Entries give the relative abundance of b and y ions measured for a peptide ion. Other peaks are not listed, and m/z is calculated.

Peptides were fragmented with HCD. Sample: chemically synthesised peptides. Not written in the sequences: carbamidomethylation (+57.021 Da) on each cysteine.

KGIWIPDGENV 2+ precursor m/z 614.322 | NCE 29
- 598.371:100 "b5"
- 630.273:52 "y6"
- 996.515:26 "b9"
- 232.129:24 "y2"
- 485.287:20 "b4"
- 299.208:11 "b3"
- 1110.558:10 "b10"
- 118.086:9 "y1"
- 810.451:7 "b7"
- 867.472:7 "b8"
- 186.124:5 "b2"
- 743.357:4 "y7"
- 695.424:2 "b6"
- 418.193:1 "y4"
- 498.761:1 "b9++"

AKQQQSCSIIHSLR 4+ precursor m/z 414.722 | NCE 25
- 536.782:100 "y9++"
- 413.251:88 "y7++"
- 493.266:88 "y8++"
- 512.294:71 "y4"
- 528.947:47 "y13+++"
- 625.378:46 "y5"
- 375.235:42 "y3"
- 313.193:26 "y5++"
- 256.651:24 "y4++"
- 200.139:21 "b2"
- 456.257:21 "b4"
- 825.494:16 "y7"
- 228.632:15 "b4++"
- 369.735:15 "y6++"
- 328.198:13 "b3"
- 110.071:10 "imm. H"
- 738.462:10 "y6"
- 175.119:9 "y1"
- 329.180:9 "y8+++"
- 292.661:8 "b5++"
- 358.190:8 "y9+++"
- 336.177:7 "b6++"
- 600.811:6 "y10++"
- 288.203:5 "y2"
- 584.315:4 "b5"
- 400.877:3 "y10+++"
- 486.249:3 "y12+++"
- 664.841:1 "y11++"
- 671.347:1 "b6"

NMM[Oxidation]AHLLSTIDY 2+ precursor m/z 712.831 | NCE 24
- 297.108:100 "y2"
- 622.294:67 "b11++"
- 827.390:47 "b7"
- 182.081:32 "y1"
- 1015.470:26 "b9"
- 1128.554:21 "b10"
- 914.422:20 "b8"
- 508.239:18 "b9++"
- 1243.581:16 "b11"
- 714.306:14 "b6"
- 410.192:13 "y3"
- 564.781:9 "b10++"
- 598.272:9 "y5"
- 414.199:8 "b7++"
- 601.222:6 "b5"
- 457.715:5 "b8++"
- 511.240:5 "y4"
- 590.289:4 "y10++"
- 393.126:3 "b3"
- 464.163:2 "b4"
- 655.810:2 "y11++"
- 711.356:2 "y6"
- 824.440:2 "y7"
- 961.499:2 "y8"
- 357.657:1 "b6++"
- 1179.571:1 "y10"

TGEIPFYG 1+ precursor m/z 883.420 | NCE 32
- 483.224:100 "y4"
- 288.119:99 "b3"
- 239.103:32 "y2"
- 159.076:23 "b2"
- 386.171:21 "y3"
- 401.203:12 "b4"
- 498.256:6 "b5"
- 596.308:6 "y5"
- 645.324:3 "b6"
- 808.388:3 "b7"

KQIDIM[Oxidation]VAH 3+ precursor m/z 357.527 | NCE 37
- 156.077:100 "y1"
- 227.114:38 "y2"
- 485.272:20 "b4"
- 326.182:11 "y3"
- 370.245:8 "b3"
- 257.161:7 "b2"
- 598.356:6 "b5"
- 473.218:5 "y4"
- 243.140:2 "b4++"

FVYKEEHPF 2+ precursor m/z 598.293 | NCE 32
- 263.139:100 "y2"
- 949.441:60 "y7"
- 933.446:48 "b7"
- 786.378:36 "y6"
- 247.144:30 "b2"
- 475.224:18 "y7++"
- 658.283:18 "y5"
- 524.759:14 "y8++"
- 400.198:8 "y3"
- 393.693:7 "y6++"
- 467.227:7 "b7++"
- 796.388:7 "b6"

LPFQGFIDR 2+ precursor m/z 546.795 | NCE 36
- 882.447:100 "y7"
- 607.320:76 "y5"
- 735.378:76 "y6"
- 175.119:33 "y1"
- 490.253:27 "y8++"
- 979.500:25 "y8"
- 211.144:14 "b2"
- 550.298:9 "y4"
- 403.230:7 "y3"
- 290.146:6 "y2"
- 358.213:4 "b3"
- 441.727:3 "y7++"
- 368.193:2 "y6++"

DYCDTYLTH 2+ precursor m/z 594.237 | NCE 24
- 909.377:100 "y7"
- 455.192:68 "y7++"
- 749.346:60 "y6"
- 279.098:33 "b2"
- 634.320:28 "y5"
- 156.077:23 "y1"
- 257.124:20 "y2"
- 439.128:20 "b3"
- 533.272:18 "y4"
- 370.208:16 "y3"
- 536.724:13 "y8++"
- 554.155:5 "b4"
- 655.203:5 "b5"
- 818.266:2 "b6"
- 931.350:2 "b7"

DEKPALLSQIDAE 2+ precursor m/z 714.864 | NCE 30
- 148.060:100 "y1"
- 219.098:92 "y2"
- 767.430:87 "b7"
- 654.346:71 "b6"
- 982.520:64 "b9"
- 1210.631:42 "b11"
- 334.124:29 "y3"
- 1095.604:26 "b10"
- 854.462:23 "b8"
- 447.209:20 "y4"
- 384.219:19 "b7++"
- 541.262:17 "b5"
- 245.077:16 "b2"
- 1056.557:13 "y10"
- 427.735:12 "b8++"
- 662.299:12 "y6"
- 373.172:10 "b3"
- 491.764:10 "b9++"
- 548.306:9 "b10++"
- 605.819:8 "b11++"
- 575.267:7 "y5"
- 1281.668:7 "b12"
- 775.383:6 "y7"
- 1184.652:5 "y11"
- 470.225:3 "b4"
- 641.338:3 "b12++"
- 888.467:2 "y8"
- 327.676:1 "b6++"

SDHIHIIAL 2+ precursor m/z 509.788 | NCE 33
- 590.268:100 "b5"
- 703.352:62 "b6"
- 203.139:27 "y2"
- 352.180:26 "b6++"
- 453.209:23 "b4"
- 132.102:19 "y1"
- 340.125:15 "b3"
- 295.638:14 "b5++"
- 408.722:12 "b7++"
- 816.436:9 "b7"
- 444.240:6 "b8++"
- 887.473:3 "b8"
- 203.066:1 "b2"
- 316.223:1 "y3"

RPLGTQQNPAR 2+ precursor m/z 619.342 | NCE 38
- 1081.575:100 "y10"
- 175.119:95 "y1"
- 895.474:60 "b8"
- 871.438:32 "y8"
- 781.432:31 "b7"
- 343.209:30 "y3"
- 1063.564:29 "b10"
- 541.291:25 "y10++"
- 984.522:25 "y9"
- 653.373:13 "b6"
- 814.417:9 "y7"
- 448.241:8 "b8++"
- 713.369:8 "y6"
- 254.161:6 "b2"
- 327.190:6 "b6++"
- 391.219:6 "b7++"
- 424.267:6 "b4"
- 585.310:6 "y5"
- 496.767:5 "b9++"

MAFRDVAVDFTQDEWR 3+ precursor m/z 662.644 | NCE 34
- 1005.482:100 "b9"
- 791.387:88 "b7"
- 834.374:62 "y6"
- 733.326:55 "y5"
- 605.268:51 "y4"
- 361.198:40 "y2"
- 490.241:36 "y3"
- 1096.469:34 "y8"
- 890.455:27 "b8"
- 981.442:27 "y7"
- 720.350:25 "b6"
- 175.119:20 "y1"
- 621.281:16 "b5"
- 1152.551:9 "b10"
- 203.085:6 "b2"
- 892.424:6 "y14++"
- 927.942:6 "y15++"
- 396.197:5 "b7++"
- 503.245:5 "b9++"
- 311.144:4 "b5++"
- 360.679:4 "b6++"
- 417.691:4 "y6++"
- 506.254:4 "b4"
- 1195.538:4 "y9"
- 627.303:3 "b11++"
- 1253.598:2 "b11"

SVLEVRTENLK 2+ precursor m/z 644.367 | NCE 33
- 1101.626:100 "y9"
- 187.108:96 "b2"
- 1028.537:81 "b9"
- 147.113:77 "y1"
- 988.542:74 "y8"
- 551.317:61 "y9++"
- 859.500:46 "y7"
- 260.197:30 "y2"
- 914.494:28 "b8"
- 1141.621:26 "b10"
- 600.851:18 "y10++"
- 374.240:13 "y3"
- 760.431:13 "y6"
- 300.192:11 "b3"
- 503.282:11 "y4"